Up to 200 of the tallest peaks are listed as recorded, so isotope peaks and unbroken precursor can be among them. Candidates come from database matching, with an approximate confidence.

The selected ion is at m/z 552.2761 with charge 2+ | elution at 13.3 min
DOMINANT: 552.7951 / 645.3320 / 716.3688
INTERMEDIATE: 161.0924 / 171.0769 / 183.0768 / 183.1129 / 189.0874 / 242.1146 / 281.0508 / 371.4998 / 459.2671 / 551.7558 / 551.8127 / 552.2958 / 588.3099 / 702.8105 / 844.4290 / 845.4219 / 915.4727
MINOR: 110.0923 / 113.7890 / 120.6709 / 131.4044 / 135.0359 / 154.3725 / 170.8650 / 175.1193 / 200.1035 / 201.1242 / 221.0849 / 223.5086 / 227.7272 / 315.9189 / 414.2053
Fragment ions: 161.0924 -> a2+, 171.0769 -> b2-H2O+, 175.1193 -> y1+, 189.0874 -> b2+, 200.1035 -> int. AQ, 242.1146 -> b3-H2O+, 414.2053 -> y8-NH3++, 459.2671 -> y4+, 588.3099 -> y5+, 645.3320 -> y6+, 716.3688 -> y7+, 844.4290 -> y8+, 915.4727 -> y9+
Peptide call: TSAQAGEGVQR
Conf.: 0.99
Next best: none
Modified residues: none; Formula: C43H74N16O18; Precursor error: +0.9 ppm; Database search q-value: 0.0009; Organism: Homo sapiens; Precursor neutral mass: 1102.538 Da; Stretches of unproven order: T1-S2, G8-Q10

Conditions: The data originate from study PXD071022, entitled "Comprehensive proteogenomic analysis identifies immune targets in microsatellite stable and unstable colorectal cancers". Sample from Homo sapiens. Experimental condition: material: primary tumor tissue (colon); clinical group: colorectal adenocarcinoma; extract: HLA class I peptides (W6/32 immunoprecipitation). No enzymatic digestion preceded the measurement of these peptides. Spectra from Orbitrap Ascend.